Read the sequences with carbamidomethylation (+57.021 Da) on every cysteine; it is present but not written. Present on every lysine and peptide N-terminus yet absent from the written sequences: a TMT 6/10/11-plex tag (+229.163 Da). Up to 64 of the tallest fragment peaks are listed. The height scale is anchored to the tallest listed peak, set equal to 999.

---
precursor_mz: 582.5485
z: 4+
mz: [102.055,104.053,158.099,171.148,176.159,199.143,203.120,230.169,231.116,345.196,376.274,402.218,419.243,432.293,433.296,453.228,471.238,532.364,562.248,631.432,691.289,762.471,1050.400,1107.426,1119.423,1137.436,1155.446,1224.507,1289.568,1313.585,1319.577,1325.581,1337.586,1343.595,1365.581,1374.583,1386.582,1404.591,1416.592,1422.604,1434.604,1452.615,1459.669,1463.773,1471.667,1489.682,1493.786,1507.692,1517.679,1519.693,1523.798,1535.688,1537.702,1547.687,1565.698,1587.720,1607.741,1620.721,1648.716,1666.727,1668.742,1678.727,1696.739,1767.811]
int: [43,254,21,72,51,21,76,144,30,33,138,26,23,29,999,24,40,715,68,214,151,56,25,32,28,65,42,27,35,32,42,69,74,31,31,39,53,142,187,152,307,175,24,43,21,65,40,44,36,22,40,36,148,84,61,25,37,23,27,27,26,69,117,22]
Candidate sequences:
- DGCELPESPISIMVVGK plus a calcium ion in place of two protons (+37.947 Da), site not determined	fairly high, 90%
Source protein: Calponin-homology (CH) domain-containing protein (NEMVEDRAFT_v1g239614, A7RNL3) | Location: 2493-2509 | Precursor neutral mass: 2326.165 Da
Interpreted peaks: 433.296 [y2]; 532.364 [y3]; 1434.604 [b11-H2O]; 104.053 [Imm-M]; 631.432 [y4]; 1452.615 [b11]; 691.289 [b4]; 1537.702 [a12]; 230.169 [cleaved tag]; 376.274 [y1]; 1696.739 [b13]; 1547.687 [b12-H2O]; 203.120 [internal MV-CO]; 1337.586 [a10]; 171.148 [internal VV-CO]; 1678.727 [b13-H2O]; 562.248 [b3]; 1137.436 [b8-H2O]; 1565.698 [b12]; 762.471 [y5]; 102.055 [Imm-E]; 1155.446 [b8]; 1523.798 [y12]; 345.196 [b1]; 1365.581 [b10]; 231.116 [internal MV]; 402.218 [b2]; 1668.742 [a13]; 1050.400 [b7-H2O]; 199.143 [internal VV]

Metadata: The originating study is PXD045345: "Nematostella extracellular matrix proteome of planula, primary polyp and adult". The material is from Nematostella vectensis. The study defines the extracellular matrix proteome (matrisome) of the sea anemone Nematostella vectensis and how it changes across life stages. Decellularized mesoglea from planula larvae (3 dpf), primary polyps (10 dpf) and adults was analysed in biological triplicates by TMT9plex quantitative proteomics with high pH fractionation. Experimental condition: material: decellularized mesoglea (extracellular matrix). The proteins were cleaved with trypsin. Instrument used: Q Exactive.